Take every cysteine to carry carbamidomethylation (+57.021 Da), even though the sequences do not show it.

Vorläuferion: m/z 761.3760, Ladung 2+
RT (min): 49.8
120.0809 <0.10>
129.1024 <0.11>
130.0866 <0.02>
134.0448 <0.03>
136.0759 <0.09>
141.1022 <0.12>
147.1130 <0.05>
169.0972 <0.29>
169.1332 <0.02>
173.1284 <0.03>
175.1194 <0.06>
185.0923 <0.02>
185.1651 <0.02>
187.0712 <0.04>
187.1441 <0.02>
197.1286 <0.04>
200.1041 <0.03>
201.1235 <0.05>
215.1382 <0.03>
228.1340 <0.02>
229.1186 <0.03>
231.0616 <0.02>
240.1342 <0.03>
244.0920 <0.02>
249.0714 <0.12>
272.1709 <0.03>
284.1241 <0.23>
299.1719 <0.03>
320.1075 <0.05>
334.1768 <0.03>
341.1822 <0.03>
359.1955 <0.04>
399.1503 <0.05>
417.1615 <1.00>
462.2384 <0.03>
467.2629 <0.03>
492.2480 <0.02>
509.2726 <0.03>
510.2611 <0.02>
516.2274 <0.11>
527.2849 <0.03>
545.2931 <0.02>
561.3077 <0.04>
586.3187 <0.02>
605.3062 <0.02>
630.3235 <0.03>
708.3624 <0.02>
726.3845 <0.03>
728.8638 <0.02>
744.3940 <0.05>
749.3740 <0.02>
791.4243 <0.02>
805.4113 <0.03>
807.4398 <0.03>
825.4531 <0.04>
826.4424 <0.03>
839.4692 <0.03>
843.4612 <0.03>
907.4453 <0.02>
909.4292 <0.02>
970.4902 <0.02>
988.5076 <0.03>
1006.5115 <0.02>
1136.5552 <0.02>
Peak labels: 134.0448 is y1; 136.0759 is Y immonium; 141.1022 is int(PA-CO); 169.0972 is int(PA); 169.1332 is int(VP-CO); 173.1284 is int(SI-CO); 187.0712 is int(AD); 187.1441 is int(IT-CO); 197.1286 is int(VP); 200.1041 is int(QA); 201.1235 is int(SI); 215.1382 is int(IT); 228.1340 is int(VQ); 231.0616 is y2-H2O; 240.1342 is b3-H2O; 249.0714 is y2; 284.1241 is int(PAD); 299.1719 is int(VQA); 320.1075 is y3; 334.1768 is int(AVY); 341.1822 is b4-H2O; 359.1955 is b4; 399.1503 is y4-H2O; 417.1615 is y4; 462.2384 is int(QAVY); 516.2274 is y5; 527.2849 is b6-H2O; 545.2931 is b6; 726.3845 is b8-H2O; 744.3940 is b8; 825.4531 is b9-H2O; 826.4424 is b9-NH3; 843.4612 is b9; 988.5076 is b10-H2O; 1006.5115 is b10
Matches:
1) GSITSVQAVYVPADD: 0.99
Mods: none
Elemental formula: C66H104N16O25
Calculated monoisotopic mass: 1520.7359 Da
Explained intensity: 75%
Cleavages seen: 9 of 14
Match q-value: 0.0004
Protein match: ATP synthase subunit beta (atpD, A0A2B4R7U7)
Organism: Stylophora pistillata
Neutral mass: 1520.737 Da
Termini: one end was not made by the enzyme
Order taken from the database: G1-T4, S5-V6, Q7-A8

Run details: The enzyme used for digestion was trypsin. The technique used to fragment the peptides was HCD.